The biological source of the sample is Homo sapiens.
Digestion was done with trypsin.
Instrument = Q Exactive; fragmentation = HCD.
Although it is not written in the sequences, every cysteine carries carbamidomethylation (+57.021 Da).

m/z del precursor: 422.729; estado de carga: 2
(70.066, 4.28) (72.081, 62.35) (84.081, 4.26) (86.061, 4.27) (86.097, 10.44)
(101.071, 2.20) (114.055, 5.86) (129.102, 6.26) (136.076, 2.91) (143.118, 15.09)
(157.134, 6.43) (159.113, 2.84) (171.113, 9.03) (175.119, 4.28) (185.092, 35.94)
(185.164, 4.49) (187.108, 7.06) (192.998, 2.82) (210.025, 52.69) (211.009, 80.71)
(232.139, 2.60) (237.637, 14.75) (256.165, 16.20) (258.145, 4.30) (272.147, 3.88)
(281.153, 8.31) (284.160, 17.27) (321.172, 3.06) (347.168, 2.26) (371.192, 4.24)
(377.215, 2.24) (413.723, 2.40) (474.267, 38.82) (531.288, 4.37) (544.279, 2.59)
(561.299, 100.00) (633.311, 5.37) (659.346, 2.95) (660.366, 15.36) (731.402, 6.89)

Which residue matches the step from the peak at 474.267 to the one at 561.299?
Observed difference: 87.032. Matching residue: serine (S). Residue mass: 87.032.

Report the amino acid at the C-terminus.
R (arginine).

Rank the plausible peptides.
#1 [Acetyl]-AAVSPTTR (prob. 99%)

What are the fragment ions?
70.066 -> P immonium; 72.081 -> V immonium; 86.061 -> a1; 114.055 -> b1; 143.118 -> internal AV-CO; 159.113 -> internal VS-CO; 171.113 -> internal AV; 175.119 -> y1; 185.092 -> b2; 187.108 -> internal VS; 237.637 -> y4++; 256.165 -> a3; 258.145 -> internal AVS; 272.147 -> y5-H2O++; 281.153 -> y5++; 284.160 -> b3; 371.192 -> b4; 377.215 -> y3; 413.723 -> precursor-H2O++; 474.267 -> y4; 561.299 -> y5; 660.366 -> y6; 731.402 -> y7